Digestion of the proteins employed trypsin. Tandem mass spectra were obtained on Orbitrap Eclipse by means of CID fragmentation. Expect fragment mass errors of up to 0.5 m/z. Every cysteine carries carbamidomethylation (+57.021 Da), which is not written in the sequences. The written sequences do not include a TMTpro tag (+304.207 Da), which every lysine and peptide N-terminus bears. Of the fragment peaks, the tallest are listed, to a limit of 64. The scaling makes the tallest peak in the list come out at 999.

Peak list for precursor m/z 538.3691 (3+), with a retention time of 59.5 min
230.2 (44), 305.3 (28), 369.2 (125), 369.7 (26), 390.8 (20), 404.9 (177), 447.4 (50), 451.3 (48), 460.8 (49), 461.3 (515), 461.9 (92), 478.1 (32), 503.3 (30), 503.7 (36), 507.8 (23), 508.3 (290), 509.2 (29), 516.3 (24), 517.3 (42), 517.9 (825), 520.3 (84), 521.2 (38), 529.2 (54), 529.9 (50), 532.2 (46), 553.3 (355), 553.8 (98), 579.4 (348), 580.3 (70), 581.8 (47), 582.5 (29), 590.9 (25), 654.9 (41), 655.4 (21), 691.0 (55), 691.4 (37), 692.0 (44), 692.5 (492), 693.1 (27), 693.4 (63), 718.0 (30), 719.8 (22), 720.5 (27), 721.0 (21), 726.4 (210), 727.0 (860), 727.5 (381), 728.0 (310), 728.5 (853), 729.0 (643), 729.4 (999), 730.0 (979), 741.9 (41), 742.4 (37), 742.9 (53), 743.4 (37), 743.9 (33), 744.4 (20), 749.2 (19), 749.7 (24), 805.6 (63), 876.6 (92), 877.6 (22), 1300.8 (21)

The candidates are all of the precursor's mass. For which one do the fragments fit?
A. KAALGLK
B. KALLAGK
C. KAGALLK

Answer: B
Ion matches (b and y): 6 for A, 12 for B and 6 for C.

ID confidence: 0.99
Fragment assignments: 369.2 is b1(2+), 404.9 is b2(2+), 451.3 is y1, 461.3 is b3(2+), 508.3 is y2, 509.2 is y2 M+1, 517.9 is b4(2+), 553.3 is b5(2+), 579.4 is y3, 580.3 is y3 M+1, 692.5 is y4, 805.6 is y5, 876.6 is y6, 877.6 is y6 M+1